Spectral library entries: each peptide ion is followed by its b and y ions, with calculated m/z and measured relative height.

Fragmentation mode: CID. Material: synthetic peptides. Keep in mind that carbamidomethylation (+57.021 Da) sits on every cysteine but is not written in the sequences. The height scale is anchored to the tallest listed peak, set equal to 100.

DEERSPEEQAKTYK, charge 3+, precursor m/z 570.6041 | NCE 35
245.077 20 b2
265.614 3 b4^2
305.682 4 y5^2
310.176 13 y2
357.656 6 b6^2
369.711 10 y6^2
374.119 4 b3
411.224 33 y3
422.178 9 b7^2
434.232 42 y7^2
486.699 16 b8^2
530.221 23 b4
539.319 32 y4
547.280 19 y9^2
550.728 13 b9^2
586.247 8 b10^2
590.796 8 y10^2
610.356 65 y5
617.253 32 b5
650.294 4 b11^2
668.846 35 y11^2
700.818 29 b12^2
714.305 3 b6
733.368 100 y12^2
738.414 34 y6
782.350 38 b13^2
797.889 3 y13^2
843.348 86 b7
867.457 25 y7
972.391 30 b8
996.500 3 y8
1100.449 9 b9
1171.486 14 b10
1299.581 3 b11

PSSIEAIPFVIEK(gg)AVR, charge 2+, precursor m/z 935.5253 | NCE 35
385.208 1 b4
514.251 5 b5
585.288 14 b6
587.362 2 y4
698.372 17 b7
716.405 3 y5
795.425 1 b8
829.489 5 y6
1041.562 2 b10
1075.626 2 y8
1154.646 1 b11
1172.679 100 y9
1285.763 7 y10
1356.800 5 y11
1485.842 3 y12

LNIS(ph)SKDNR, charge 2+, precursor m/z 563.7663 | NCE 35
175.119 10 y1
228.134 17 b2
266.646 1 y4^2
289.162 100 y2
341.218 7 b3
362.175 1 b6^2
393.661 5 y6^2
404.189 9 y3
450.203 13 y7^2
476.710 7 b8^2
507.224 32 y8^2
508.217 6 b4
532.284 51 y4
595.249 4 b5
619.316 16 y5
723.344 10 b6
786.314 15 y6
838.371 63 b7
899.398 5 y7
952.414 5 b8

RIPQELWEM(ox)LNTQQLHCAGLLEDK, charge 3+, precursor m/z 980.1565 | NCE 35
373.208 13 y7^2
391.182 9 y3
462.259 9 b7^2
495.304 9 b4
504.266 17 y4
521.753 13 y9^2
526.780 9 b8^2
578.295 13 y10^2
600.298 13 b9^2
617.350 13 y5
624.346 22 b5
642.324 9 y11^2
656.840 4 b10^2
674.372 26 y6
706.354 9 y12^2
713.861 17 b11^2
737.430 39 b6
745.409 30 y7
756.877 13 y13^2
764.385 17 b12^2
813.899 22 y14^2
828.414 43 b13^2
870.441 22 y15^2
892.443 35 b14^2
905.440 100 y8
923.510 52 b7
943.959 39 y16^2
948.985 91 b15^2
1008.480 17 y17^2
1017.515 35 b16^2
1042.499 65 y9
1052.552 43 b8
1097.530 30 b17^2
1101.520 17 y18^2
1133.049 26 b18^2
1155.583 39 y10
1158.062 22 y19^2
1161.560 26 b19^2
1199.588 22 b9
1218.102 30 b20^2
1222.583 9 y20^2
1274.644 39 b21^2
1283.641 22 y11
1286.612 35 y21^2
1312.672 26 b10
1335.139 17 y22^2
1339.165 52 b22^2
1391.681 9 y23^2
1396.678 48 b23^2
1411.700 9 y12
1426.715 13 b11
1512.748 9 y13
1527.762 4 b12
1655.821 13 b13
1783.880 4 b14

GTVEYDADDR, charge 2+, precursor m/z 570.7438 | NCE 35
175.119 2 y1
258.145 5 b3
290.146 9 y2
296.122 2 y5^2
377.654 1 y6^2
387.187 30 b4
405.173 15 y3
442.175 9 y7^2
476.210 20 y4
491.709 82 y8^2
542.233 70 y9^2
550.251 24 b5
591.237 54 y5
665.278 8 b6
736.315 12 b7
754.300 100 y6
851.342 9 b8
883.343 60 y7
966.369 1 b9
982.411 14 y8

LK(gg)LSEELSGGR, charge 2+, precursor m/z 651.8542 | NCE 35
289.162 5 y3
356.229 22 b2
374.185 1 y7^2
376.194 15 y4
469.313 24 b3
489.278 12 y5
536.288 2 b9^2
556.345 8 b4
595.312 29 y10^2
618.321 11 y6
685.388 5 b5
747.363 12 y7
814.430 7 b6
834.395 54 y8
927.515 10 b7
947.479 100 y9
1014.547 4 b8
1071.568 1 b9
1128.589 2 b10

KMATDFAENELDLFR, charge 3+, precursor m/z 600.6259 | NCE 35
175.119 3 y1
260.143 1 b2
322.187 25 y2
331.180 2 b3
332.195 5 y5^2
347.665 1 b6^2
383.184 8 b7^2
396.716 2 y6^2
432.228 4 b4
435.271 30 y3
447.705 10 b8^2
453.738 17 y7^2
504.726 20 b9^2
518.259 8 y8^2
547.254 9 b5
550.298 100 y4
553.777 5 y9^2
569.248 64 b10^2
625.790 36 b11^2
627.312 7 y10^2
663.382 79 y5
683.303 15 b12^2
684.825 5 y11^2
694.323 16 b6
735.349 3 y12^2
739.845 12 b13^2
765.360 24 b7
770.868 2 y13^2
792.425 14 y6
813.379 22 b14^2
836.388 5 y14^2
894.403 21 b8
906.468 14 y7
1008.445 4 b9
1035.510 2 y8
1106.548 1 y9
1137.488 6 b10

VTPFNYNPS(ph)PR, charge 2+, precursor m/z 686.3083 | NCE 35
272.172 4 y2
439.170 2 y3
445.245 1 b4
536.223 12 y4
537.724 20 y8^2
559.287 1 b5
586.250 100 y9^2
636.774 5 y10^2
650.266 7 y5
722.351 3 b6
813.329 3 y6
836.394 6 b7
927.372 2 y7
1171.493 5 y9

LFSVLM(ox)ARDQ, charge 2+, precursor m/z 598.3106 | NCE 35
261.160 28 b2
262.103 15 y2
348.192 13 b3
375.184 9 y6^2
418.204 28 y3
424.718 1 y7^2
447.260 9 b4
467.763 1 b8^2
468.234 20 y8^2
489.242 53 y4
525.276 7 b9^2
541.769 34 y9^2
560.344 10 b5
636.277 57 y5
707.380 15 b6
749.361 85 y6
778.417 11 b7
848.429 21 y7
934.518 30 b8
935.461 100 y8
1049.545 15 b9